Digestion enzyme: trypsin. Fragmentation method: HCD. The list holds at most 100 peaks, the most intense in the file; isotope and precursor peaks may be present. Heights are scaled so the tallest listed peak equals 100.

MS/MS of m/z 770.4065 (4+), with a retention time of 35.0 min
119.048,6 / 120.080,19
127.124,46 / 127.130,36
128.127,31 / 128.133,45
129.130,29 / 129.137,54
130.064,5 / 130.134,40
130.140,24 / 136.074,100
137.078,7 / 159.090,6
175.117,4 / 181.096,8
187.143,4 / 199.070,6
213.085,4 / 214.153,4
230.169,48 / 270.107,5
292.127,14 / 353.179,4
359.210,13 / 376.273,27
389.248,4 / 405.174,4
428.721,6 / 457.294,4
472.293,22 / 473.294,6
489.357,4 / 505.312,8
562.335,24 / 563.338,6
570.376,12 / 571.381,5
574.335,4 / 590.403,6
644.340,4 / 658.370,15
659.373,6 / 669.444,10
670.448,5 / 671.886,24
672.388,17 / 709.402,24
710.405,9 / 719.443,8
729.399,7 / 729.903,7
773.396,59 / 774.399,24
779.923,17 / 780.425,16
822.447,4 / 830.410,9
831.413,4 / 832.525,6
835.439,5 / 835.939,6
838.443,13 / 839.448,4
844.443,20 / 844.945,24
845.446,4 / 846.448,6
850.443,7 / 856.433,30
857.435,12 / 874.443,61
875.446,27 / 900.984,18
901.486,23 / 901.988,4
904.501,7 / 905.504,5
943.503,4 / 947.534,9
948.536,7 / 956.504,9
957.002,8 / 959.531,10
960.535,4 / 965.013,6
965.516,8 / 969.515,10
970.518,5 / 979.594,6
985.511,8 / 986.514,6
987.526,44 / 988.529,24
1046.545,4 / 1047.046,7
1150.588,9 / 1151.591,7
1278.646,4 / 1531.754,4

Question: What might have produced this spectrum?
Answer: [TMT6plex]-ELWDTLYQLETDK[TMT6plex]FEFGEK[TMT6plex]
Chance of being right: 0.99

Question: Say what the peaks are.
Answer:
y1: 376.273
y2: 505.312
y3: 562.335
y4: 709.402
y5: 838.443
y6: 985.511
y7^2: 671.886
y8^2: 729.399
y9^2: 779.923
y10^2: 844.443
y11^2: 900.984
y12^2: 965.013
y13^2: 1046.545
b1: 359.210
b2: 472.293
b3: 658.370
b4: 773.396
b5: 874.443
b6: 987.526
b7: 1150.588
b8: 1278.646
y10-H2O^2: 835.439
y12-NH3^2: 956.504
b5-H2O: 856.433
b6-H2O: 969.515
a5: 846.448
a6: 959.531
YQ internal: 292.127
TDK[TMT6plex] internal: 574.335
immonium F: 120.080
immonium Y: 136.074
immonium W: 159.090
intact tag: 230.169
reporter ion: 127.124
reporter ion: 127.130
reporter ion: 128.127
reporter ion: 128.133
reporter ion: 129.130
reporter ion: 129.137
reporter ion: 130.134
reporter ion: 130.140
immonium Y iso1: 137.078
b2 iso1: 473.294
y3 iso1: 563.338
b3 iso1: 659.373
y7^2 iso1: 672.388
y4 iso1: 710.405
y8^2 iso1: 729.903
b4 iso1: 774.399
y9^2 iso1: 780.425
y10-H2O^2 iso1: 835.939
y5 iso1: 839.448
y10^2 iso1: 844.945
y10^2 iso2: 845.446
b5-H2O iso1: 857.435
b5 iso1: 875.446
y11^2 iso1: 901.486
y11^2 iso2: 901.988
y12-NH3^2 iso1: 957.002
a6 iso1: 960.535
y12^2 iso1: 965.516
b6-H2O iso1: 970.518
y6 iso1: 986.514
b6 iso1: 988.529
y13^2 iso1: 1047.046
b7 iso1: 1151.591